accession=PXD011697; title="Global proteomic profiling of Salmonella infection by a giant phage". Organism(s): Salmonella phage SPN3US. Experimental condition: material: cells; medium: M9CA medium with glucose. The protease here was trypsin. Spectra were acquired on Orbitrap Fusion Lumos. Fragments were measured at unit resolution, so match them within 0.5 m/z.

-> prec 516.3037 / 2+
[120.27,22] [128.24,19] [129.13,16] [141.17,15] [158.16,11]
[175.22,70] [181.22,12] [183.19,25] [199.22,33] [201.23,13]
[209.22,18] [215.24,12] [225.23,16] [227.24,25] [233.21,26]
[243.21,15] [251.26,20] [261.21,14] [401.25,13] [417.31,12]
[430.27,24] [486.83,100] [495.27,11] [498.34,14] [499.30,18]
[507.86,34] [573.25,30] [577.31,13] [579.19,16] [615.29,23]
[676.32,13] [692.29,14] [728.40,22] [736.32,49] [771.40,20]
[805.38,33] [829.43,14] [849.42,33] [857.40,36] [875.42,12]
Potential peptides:
1. [Delta:H(2)C(2)]-RIYGVLER | 80%
Observed mass: 1030.593 Da
Peaks accounted for: 175.22 y(1), 183.19 b(1), 417.31 y(3), 499.30 b(4)-NH3 or y(4)-NH3, 573.25 y(5), 615.29 b(5), 728.40 b(6), 736.32 y(6), 829.43 a(7), 849.42 y(7), 857.40 b(7)